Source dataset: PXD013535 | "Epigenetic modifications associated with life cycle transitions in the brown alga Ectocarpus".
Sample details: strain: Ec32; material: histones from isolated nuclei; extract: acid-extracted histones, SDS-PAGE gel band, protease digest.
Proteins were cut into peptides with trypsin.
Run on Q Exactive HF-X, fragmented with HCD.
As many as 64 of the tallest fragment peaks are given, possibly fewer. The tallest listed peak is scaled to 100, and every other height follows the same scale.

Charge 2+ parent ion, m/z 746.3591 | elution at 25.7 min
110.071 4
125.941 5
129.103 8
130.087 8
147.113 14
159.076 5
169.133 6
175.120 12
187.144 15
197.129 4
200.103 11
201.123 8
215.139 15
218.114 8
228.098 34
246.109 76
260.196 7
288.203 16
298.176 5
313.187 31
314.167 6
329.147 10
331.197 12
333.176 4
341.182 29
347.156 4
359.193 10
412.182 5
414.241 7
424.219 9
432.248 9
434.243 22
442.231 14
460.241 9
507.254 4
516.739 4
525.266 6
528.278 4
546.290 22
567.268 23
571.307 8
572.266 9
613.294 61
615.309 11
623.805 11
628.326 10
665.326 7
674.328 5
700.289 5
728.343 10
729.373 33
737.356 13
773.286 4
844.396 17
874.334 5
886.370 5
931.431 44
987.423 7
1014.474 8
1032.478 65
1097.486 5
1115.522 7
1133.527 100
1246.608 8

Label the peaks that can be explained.
110.071  Imm-H
129.103  y1-H2O
130.087  y1-NH3
147.113  y1
159.076  int GT
187.144  int TI-CO
197.129  int TI-H2O
215.139  int TI
218.114  a3
228.098  b3-H2O
246.109  b3
260.196  y2
331.197  a4
341.182  b4-H2O
359.193  b4
432.248  a5
434.243  y3
442.231  b5-H2O
460.241  b5
516.739  y9 2+
567.268  y10 2+
571.307  y4
623.805  y11 2+
628.326  y5
665.326  y12-H2O 2+
674.328  y12 2+
729.373  y6
737.356  precursor-H2O 2+
844.396  y7
931.431  y8
1014.474  y9-H2O
1032.478  y9
1115.522  y10-H2O
1133.527  y10
1246.608  y11

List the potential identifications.
SGTITTSDTGHC[+71.0371]IK, 0.90

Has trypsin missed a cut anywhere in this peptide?
It has none.